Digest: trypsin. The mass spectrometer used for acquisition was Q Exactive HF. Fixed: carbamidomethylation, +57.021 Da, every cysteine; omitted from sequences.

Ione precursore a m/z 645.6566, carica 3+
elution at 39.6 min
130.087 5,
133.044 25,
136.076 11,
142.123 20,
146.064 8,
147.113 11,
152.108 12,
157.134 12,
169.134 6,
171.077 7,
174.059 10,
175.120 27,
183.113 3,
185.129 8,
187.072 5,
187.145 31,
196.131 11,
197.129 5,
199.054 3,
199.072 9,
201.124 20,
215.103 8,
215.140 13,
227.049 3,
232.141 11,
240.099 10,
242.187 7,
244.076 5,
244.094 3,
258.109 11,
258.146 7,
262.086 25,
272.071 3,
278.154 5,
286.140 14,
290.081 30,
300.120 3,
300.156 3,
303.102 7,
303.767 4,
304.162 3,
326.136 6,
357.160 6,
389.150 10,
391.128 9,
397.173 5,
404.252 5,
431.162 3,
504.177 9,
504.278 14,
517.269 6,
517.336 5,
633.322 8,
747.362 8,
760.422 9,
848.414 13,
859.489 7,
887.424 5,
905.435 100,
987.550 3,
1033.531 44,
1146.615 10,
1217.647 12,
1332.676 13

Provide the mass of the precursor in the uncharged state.
1933.948 Da, found by subtracting 1.00728 from the m/z and multiplying the difference by 3.

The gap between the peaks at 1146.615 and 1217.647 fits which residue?
A residue mass of 71.037, that of alanine (A), matches the observed gap of 71.032.

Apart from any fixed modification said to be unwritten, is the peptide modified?
No reportable modification.

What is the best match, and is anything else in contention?
LTCEVDALKGTNESLER 99%

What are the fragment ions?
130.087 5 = ?,
133.044 25 = immonium C(cam),
136.076 11 = ?,
142.123 20 = ?,
146.064 8 = ?,
147.113 11 = ?,
152.108 12 = ?,
157.134 12 = internal AL-28,
169.134 6 = ?,
171.077 7 = ?,
174.059 10 = ?,
175.120 27 = y1,
183.113 3 = internal SL-18,
185.129 8 = internal AL,
187.072 5 = internal DA,
187.145 31 = a2,
196.131 11 = ?,
197.129 5 = b2-18,
199.054 3 = ?,
199.072 9 = ?,
201.124 20 = internal SL,
215.103 8 = internal VD,
215.140 13 = b2,
227.049 3 = ?,
232.141 11 = ?,
240.099 10 = ?,
242.187 7 = internal LK,
244.076 5 = internal TC-18,
244.094 3 = internal NE,
258.109 11 = ?,
258.146 7 = ?,
262.086 25 = internal TC,
272.071 3 = internal CE-18,
278.154 5 = ?,
286.140 14 = internal VDA,
290.081 30 = internal CE,
300.120 3 = ?,
300.156 3 = internal DAL,
303.102 7 = ?,
303.767 4 = ?,
304.162 3 = y2,
326.136 6 = ?,
357.160 6 = b3-18,
389.150 10 = internal CEV,
391.128 9 = internal TCE,
397.173 5 = ?,
404.252 5 = ?,
431.162 3 = ?,
504.177 9 = internal CEVD,
504.278 14 = y4,
517.269 6 = y9^2,
517.336 5 = ?,
633.322 8 = y5,
747.362 8 = y6,
760.422 9 = ?,
848.414 13 = y7,
859.489 7 = ?,
887.424 5 = y8-18,
905.435 100 = y8,
987.550 3 = ?,
1033.531 44 = y9,
1146.615 10 = y10,
1217.647 12 = y11,
1332.676 13 = y12

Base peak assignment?
The annotation at m/z 905.435 is y8, which stands for the last 8 residues (GTNESLER), charge 1+.

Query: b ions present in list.
b2.

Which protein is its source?
Vimentin (VIM, F7B5C4), residues 326 to 342; the same sequence is also encoded elsewhere (other genes: 1).